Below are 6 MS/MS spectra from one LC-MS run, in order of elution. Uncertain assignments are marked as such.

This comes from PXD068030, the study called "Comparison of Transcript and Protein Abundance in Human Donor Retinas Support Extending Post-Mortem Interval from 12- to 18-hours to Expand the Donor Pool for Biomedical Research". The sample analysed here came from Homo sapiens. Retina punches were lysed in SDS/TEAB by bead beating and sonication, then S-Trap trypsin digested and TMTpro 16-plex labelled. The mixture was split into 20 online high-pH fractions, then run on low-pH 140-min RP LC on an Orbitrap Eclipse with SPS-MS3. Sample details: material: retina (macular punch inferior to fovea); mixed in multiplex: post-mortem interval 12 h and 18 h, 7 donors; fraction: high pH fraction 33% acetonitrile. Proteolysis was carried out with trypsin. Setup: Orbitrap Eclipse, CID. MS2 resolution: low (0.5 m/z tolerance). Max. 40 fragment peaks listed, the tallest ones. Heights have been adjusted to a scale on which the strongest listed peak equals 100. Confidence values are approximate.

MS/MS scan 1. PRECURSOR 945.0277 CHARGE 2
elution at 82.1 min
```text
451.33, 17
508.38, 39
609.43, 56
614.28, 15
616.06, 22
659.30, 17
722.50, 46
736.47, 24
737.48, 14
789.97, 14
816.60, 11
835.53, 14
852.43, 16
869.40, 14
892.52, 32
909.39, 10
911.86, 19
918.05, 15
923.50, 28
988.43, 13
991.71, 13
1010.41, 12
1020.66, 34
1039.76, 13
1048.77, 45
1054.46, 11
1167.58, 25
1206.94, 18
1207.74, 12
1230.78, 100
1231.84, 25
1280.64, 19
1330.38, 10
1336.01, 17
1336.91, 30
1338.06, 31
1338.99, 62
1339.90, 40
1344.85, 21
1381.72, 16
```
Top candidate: FYAYNPLAGGLLTGK[TMTpro] (99%)
Explained intensity: 57% | Bonds covered: 10 of 14 | Order not fixed by the main ion series: F1-Y2, A3-Y4, P6-L7, A8-G9
Assigned peaks: 451.33 [y1], 508.38 [y2], 609.43 [y3], 722.50 [y4], 835.53 [y5], 892.52 [y6], 1020.66 [y8], 1230.78 [y10], 616.06 [y10++], 1344.85 [y11], 789.97 [y13++], 659.30 [b5], 869.40 [b7], 1054.46 [b10], 1167.58 [b11], 1280.64 [b12], 1381.72 [b13], 852.43 [b7-NH3], 923.50 [b8-NH3], 1231.84 [y10 13C]

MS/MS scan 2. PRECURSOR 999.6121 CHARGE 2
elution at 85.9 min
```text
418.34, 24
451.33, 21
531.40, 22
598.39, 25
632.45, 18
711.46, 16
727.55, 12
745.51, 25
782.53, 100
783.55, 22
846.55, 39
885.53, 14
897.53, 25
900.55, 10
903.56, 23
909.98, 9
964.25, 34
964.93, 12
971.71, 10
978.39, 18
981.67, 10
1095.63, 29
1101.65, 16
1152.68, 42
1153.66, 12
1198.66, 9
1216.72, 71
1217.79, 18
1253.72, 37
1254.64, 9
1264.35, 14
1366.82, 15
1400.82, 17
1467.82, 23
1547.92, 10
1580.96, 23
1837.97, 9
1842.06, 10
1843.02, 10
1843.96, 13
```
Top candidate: [TMTpro]-IITLTGPTN[Deamidated]AIFK[TMTpro] (99%)
Explained intensity: 82% | Bonds covered: 11 of 12 | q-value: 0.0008 | Protein's organism: Homo sapiens | Order not fixed by the main ion series: P7-T8
Assigned peaks: 451.33 [y1], 598.39 [y2], 711.46 [y3], 782.53 [y4], 897.53 [y5], 1095.63 [y7], 1152.68 [y8], 1253.72 [y9], 1366.82 [y10], 1467.82 [y11], 1580.96 [y12], 418.34 [b1], 531.40 [b2], 632.45 [b3], 745.51 [b4], 846.55 [b5], 903.56 [b6], 1101.65 [b8], 1216.72 [b9], 1400.82 [b11], 1547.92 [b12], 727.55 [b4-H2O], 885.53 [b6-H2O], 1198.66 [b9-H2O], 783.55 [y4 13C], 1153.66 [y8 13C], 1217.79 [b9 13C], 1254.64 [y9 13C]

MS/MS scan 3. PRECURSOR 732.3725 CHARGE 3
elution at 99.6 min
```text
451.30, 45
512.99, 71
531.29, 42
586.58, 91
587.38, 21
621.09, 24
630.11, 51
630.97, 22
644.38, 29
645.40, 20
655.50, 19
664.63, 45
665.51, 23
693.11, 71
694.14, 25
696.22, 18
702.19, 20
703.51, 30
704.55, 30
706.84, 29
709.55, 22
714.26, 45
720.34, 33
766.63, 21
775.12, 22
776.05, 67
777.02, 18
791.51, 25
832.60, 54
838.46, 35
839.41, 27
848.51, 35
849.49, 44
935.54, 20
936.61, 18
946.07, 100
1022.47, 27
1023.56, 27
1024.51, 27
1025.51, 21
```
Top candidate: [TMTpro]-GM[Oxidation]LSEWFSSGFLNLER with an M+2 precursor (99%)
Explained intensity: 20% | Bonds covered: 7 of 15 | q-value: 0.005 | Protein's organism: Homo sapiens | Order not fixed by the main ion series: G1-E5, W6-F7, N13-R16
Assigned peaks: 531.29 [y4], 644.38 [y5], 791.51 [y6], 848.51 [y7], 935.54 [y8], 1022.47 [y9], 838.46 [b5], 630.11 [b8++], 702.19 [b10++]

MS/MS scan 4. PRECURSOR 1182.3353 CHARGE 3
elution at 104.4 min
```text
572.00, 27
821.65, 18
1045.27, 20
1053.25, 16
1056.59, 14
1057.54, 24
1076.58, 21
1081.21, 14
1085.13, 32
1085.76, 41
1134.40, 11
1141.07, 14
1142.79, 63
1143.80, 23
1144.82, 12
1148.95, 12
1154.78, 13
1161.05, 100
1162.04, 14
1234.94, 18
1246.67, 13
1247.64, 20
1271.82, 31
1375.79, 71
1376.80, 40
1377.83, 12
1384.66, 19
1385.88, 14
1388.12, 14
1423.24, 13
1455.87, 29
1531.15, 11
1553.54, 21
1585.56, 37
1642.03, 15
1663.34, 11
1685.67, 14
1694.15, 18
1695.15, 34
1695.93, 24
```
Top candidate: [TMTpro]-APALGGSFAGLEPM[Oxidation]GLLWALEPEK[TMTpro]PLVR with an M+1 precursor (90%)
Explained intensity: 46% | Bonds covered: 9 of 27 | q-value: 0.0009 | Order not fixed by the main ion series: A1-A9, G10-L11, P13-L17, A19-L20, P22-K24, P25-V27
Assigned peaks: 1142.79 [y7], 572.00 [y7++], 1271.82 [y8], 1455.87 [y10], 1642.03 [y11], 821.65 [y11++], 1085.13 [y16++], 1234.94 [y19++], 1076.58 [b9], 1246.67 [b11], 1375.79 [b12], 1045.27 [b18++], 1531.15 [b24++], 1685.67 [b27++], 1143.80 [y7 13C], 1376.80 [b12 13C]

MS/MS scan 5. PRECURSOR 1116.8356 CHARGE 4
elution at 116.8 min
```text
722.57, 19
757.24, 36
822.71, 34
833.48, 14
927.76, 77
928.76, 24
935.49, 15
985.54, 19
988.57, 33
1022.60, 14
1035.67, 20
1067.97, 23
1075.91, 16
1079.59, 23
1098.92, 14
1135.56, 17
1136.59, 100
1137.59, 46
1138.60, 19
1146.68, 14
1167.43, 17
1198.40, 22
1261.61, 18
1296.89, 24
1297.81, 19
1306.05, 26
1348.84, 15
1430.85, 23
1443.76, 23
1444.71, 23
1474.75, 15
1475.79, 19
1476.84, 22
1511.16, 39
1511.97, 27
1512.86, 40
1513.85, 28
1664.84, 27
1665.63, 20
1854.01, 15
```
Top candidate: [TMTpro]-MQSSINGNPPLPNPFGDPNLSQPIMPIQQNVADILFVR with an M+1 precursor (50%)
Assigned peaks: 833.48 [y7], 1512.86 [y13], 757.24 [y13++], 822.71 [y14++], 1854.01 [y16], 927.76 [y16++], 1511.16 [y27++], 1664.84 [y30++], 1022.60 [b7], 1136.59 [b8], 1443.76 [b11], 722.57 [b11++], 1198.40 [b20++], 1306.05 [b22++], 1296.89 [b22-H2O++], 1137.59 [b8 13C], 1444.71 [b11 13C], 1513.85 [y13 13C]

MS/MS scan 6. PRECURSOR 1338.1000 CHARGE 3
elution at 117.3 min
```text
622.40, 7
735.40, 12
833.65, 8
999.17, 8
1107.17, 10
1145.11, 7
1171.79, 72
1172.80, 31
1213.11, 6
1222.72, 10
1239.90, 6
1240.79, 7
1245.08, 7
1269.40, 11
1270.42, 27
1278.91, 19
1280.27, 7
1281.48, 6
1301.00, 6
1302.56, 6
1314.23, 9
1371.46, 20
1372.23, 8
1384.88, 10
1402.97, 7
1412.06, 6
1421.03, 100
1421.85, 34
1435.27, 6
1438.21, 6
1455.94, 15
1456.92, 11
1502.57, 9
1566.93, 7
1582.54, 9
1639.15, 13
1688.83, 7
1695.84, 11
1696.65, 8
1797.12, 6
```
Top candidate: [TMTpro]-LLESK[TMTpro]EELDSLMTDETIANVPILILGNK[TMTpro] with an M+1 precursor (90%)
Explained intensity: 63% | Bonds covered: 9 of 27 | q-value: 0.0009 | Protein's organism: Homo sapiens | Order not fixed by the main ion series: L1-D9, S10-D14, E15-I17, P21-L23, G26-K28
Assigned peaks: 622.40 [y3], 735.40 [y4], 1171.79 [y8], 1384.88 [y10], 1455.94 [y11], 833.65 [b9++], 1107.17 [b14++], 1314.23 [b18++], 1371.46 [b19++], 1421.03 [b20++], 1582.54 [b23++], 1639.15 [b24++], 1695.84 [b25++], 1213.11 [b16-H2O++], 1278.91 [b17++ or y21-H2O++], 1172.80 [y8 13C], 1456.92 [y11 13C]